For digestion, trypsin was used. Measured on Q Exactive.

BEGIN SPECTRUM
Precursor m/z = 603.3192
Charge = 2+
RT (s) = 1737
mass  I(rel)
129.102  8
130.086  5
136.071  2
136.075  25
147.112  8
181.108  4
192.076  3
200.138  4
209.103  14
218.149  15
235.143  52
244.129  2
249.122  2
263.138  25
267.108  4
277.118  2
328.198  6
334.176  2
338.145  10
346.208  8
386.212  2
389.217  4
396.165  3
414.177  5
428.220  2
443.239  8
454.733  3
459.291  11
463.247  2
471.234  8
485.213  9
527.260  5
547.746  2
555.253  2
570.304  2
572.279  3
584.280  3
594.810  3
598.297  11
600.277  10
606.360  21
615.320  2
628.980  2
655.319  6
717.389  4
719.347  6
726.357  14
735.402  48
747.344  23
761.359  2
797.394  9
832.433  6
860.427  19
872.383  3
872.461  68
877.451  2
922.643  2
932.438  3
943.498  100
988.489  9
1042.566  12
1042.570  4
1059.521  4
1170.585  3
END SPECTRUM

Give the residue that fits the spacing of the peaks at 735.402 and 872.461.
Difference 137.059, in line with histidine (H) (residue mass 137.059).

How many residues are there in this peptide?
Its length is 10 residues.

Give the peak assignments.
147.112 -> y1 +K, 218.149 -> y2 +A, 346.208 -> y3 +Q, 459.291 -> y4 +I, 606.360 -> y5 +F, 735.402 -> y6 +E, 872.461 -> y7 +H, 943.498 -> y8 +A, 1042.570 -> y9 +V, 263.138 -> b2 +YV, 334.176 -> b3 +A, 471.234 -> b4 +H, 600.277 -> b5 +E, 747.344 -> b6 +F, 860.427 -> b7 +I, 988.489 -> b8 +Q, 1059.521 -> b9 +A, 129.102 -> y1-H2O, 130.086 -> y1-NH3, 200.138 -> y2-H2O, 328.198 -> y3-H2O, 717.389 -> y6-H2O, 428.220 -> y7-NH3++, 463.247 -> y8-H2O++, 235.143 -> a2, 443.239 -> a4, 572.279 -> a5, 719.347 -> a6, 832.433 -> a7, 594.810 -> p-NH3++, 181.108 -> int. AH-CO, 209.103 -> int. AH, 249.122 -> int. EF-CO, 267.108 -> int. HE, 277.118 -> int. EF, 338.145 -> int. AHE, 389.217 -> int. FIQ, 396.165 -> int. HEF-H2O, 414.177 -> int. HEF, 485.213 -> int. AHEF, 527.260 -> int. HEFI, 136.075 -> Imm-Y

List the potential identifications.
YVAHEFIQAK
Match confidence: high

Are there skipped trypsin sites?
None present.

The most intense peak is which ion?
The identity of the m/z 943.498 peak is y8: the last 8 residues (AHEFIQAK), charge 1+.

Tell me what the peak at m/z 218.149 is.
m/z: 218.149 | Ion: y2 | Description: the last 2 residues (AK), charge 1+

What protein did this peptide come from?
N5-carboxyaminoimidazole ribonucleotide synthase (purK, Q99V32), residues 48 to 57.